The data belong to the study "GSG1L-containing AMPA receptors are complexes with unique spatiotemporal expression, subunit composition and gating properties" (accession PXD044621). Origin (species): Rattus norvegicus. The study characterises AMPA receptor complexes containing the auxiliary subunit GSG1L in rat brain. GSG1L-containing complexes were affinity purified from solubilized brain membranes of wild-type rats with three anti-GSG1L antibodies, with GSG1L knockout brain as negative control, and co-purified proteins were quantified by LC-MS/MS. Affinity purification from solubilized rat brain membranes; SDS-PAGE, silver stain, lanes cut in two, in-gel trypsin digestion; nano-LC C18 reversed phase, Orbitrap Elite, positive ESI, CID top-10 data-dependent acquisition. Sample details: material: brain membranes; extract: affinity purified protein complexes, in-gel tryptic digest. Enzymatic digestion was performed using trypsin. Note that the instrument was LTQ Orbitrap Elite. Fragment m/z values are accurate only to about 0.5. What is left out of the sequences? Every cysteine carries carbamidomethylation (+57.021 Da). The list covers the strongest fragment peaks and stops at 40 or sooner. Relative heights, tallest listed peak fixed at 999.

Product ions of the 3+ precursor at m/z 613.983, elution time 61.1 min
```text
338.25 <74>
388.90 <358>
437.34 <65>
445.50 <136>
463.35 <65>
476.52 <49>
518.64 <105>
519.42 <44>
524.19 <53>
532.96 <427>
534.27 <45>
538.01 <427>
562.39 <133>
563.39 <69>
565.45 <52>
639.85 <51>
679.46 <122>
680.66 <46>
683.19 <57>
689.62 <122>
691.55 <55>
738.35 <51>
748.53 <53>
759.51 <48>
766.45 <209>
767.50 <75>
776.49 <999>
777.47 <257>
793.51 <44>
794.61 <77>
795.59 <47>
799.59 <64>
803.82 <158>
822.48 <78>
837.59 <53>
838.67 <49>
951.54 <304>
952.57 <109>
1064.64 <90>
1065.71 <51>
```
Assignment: LEGYVGFANLPNQVYR - almost certain, 99%
PTMs: none | Calculated mass: 1838.9315 Da | Explained intensity: 83% | Cleavages seen: 11 of 15 | Neutral mass: 1838.927 Da | Termini: one end was not made by the enzyme | Order not shown by the fragments: L1-E2, G3-Y4, G6-F7, Y15-R16
Peak identities:
338.25,y2
437.34,y3
565.45,y4
679.46,y5
776.49,y6
388.90,y6²⁺
445.50,y7²⁺
538.01,y9²⁺
639.85,y11²⁺
689.62,y12²⁺
799.59,y14²⁺
463.35,b4
562.39,b5
766.45,b7
837.59,b8
951.54,b9
476.52,b9²⁺
1064.64,b10
532.96,b10²⁺
759.51,y6-NH3
748.53,b7-H2O
680.66,y5 M+1
767.50,b7 M+1
777.47,y6 M+1
952.57,b9 M+1
1065.71,b10 M+1